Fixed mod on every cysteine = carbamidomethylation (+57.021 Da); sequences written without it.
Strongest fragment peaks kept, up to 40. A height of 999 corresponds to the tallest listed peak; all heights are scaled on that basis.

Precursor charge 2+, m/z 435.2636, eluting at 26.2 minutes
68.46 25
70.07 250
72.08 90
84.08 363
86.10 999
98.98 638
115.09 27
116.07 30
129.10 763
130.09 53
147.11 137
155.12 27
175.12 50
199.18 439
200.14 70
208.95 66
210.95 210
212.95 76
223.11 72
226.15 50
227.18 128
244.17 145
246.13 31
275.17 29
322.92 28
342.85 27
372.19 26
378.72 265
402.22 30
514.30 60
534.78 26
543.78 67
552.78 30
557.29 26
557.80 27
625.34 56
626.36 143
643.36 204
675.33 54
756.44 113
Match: LLERNPK
Confidence: confident
Also possible: none in contention
Modified residues: none
Chemical formula: C38H68N12O11
Calculated mass: 868.5131 Da
Precursor mass error: -0.5 ppm
Bond coverage: 5 of 6
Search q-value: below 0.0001
Protein: 3-ketoacyl-CoA thiolase (fadA, Q9HZJ3)
Residues: 42-48
Species: Pseudomonas aeruginosa
Order not fixed by the main ion series: R4-N5
Peak labels: 147.11 y1, 244.17 y2, 514.30 y4, 643.36 y5, 756.44 y6, 378.72 y6++, 227.18 b2, 626.36 b5, 129.10 y1-H2O, 130.09 y1-NH3, 226.15 y2-H2O, 625.34 y5-H2O, 199.18 a2, 70.07 immonium P, 84.08 immonium K-NH3, 86.10 immonium L/I

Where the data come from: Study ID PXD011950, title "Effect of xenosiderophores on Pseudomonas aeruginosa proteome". organism=Pseudomonas aeruginosa PAO1. Experimental condition: strain: PAO1; material: cell lysate; medium: iron-starvation medium. Proteins were subjected to digestion with trypsin. The instrument used was Q Exactive.